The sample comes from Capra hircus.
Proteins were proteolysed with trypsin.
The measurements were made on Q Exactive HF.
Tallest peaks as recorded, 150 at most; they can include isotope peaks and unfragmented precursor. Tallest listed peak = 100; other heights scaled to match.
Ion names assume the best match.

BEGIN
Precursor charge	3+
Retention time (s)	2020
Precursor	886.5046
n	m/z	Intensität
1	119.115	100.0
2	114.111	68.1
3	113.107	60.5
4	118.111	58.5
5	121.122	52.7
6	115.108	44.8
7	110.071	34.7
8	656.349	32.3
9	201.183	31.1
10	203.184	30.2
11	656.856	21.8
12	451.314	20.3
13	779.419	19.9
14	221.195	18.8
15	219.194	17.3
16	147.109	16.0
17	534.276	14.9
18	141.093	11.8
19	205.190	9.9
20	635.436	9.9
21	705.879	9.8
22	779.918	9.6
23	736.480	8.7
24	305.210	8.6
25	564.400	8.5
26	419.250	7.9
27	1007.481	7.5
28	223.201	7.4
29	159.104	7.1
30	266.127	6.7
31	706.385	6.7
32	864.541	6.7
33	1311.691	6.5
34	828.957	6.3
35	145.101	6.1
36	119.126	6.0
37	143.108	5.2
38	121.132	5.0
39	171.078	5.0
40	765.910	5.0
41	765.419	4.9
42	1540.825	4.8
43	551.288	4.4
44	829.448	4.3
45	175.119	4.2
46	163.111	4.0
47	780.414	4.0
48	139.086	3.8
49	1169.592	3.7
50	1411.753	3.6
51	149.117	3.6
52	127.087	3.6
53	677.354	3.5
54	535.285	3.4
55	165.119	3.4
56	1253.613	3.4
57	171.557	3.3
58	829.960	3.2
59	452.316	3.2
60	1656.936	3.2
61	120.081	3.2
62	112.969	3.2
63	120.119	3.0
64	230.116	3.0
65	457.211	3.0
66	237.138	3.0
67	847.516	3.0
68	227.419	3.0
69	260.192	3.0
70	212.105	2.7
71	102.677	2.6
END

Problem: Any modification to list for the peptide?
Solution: Yes. Present: an iTRAQ 8-plex tag on the N-terminus, an iTRAQ 8-plex tag on K4 and an iTRAQ 8-plex tag on K15.

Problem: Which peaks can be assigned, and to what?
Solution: y1 (451.314), y2 (564.400), y3 (635.436), y4 (736.480), y5 (864.541), b1 (419.250), b2 (534.276), b6 (1311.691), b6++ (656.349), b7++ (705.879), b8++ (779.419), b9++ (828.957), y5-NH3 (847.516), b8-NH3 (1540.825), immonium H (110.071), tag ion (305.210), tag reporter (113.107), tag reporter (114.111), tag reporter (115.108), tag reporter (118.111), tag reporter (119.115), tag reporter (120.119), tag reporter (121.122), y1 13C (452.316), b2 13C (535.285), b6++ 13C (656.856), b7++ 13C (706.385), b8++ 13C (779.918), b8++ 13C2 (780.414)

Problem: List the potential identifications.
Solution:
- (+304.21)-NDTK(+304.21)EDVFVHQTAIK(+304.21) - 0.99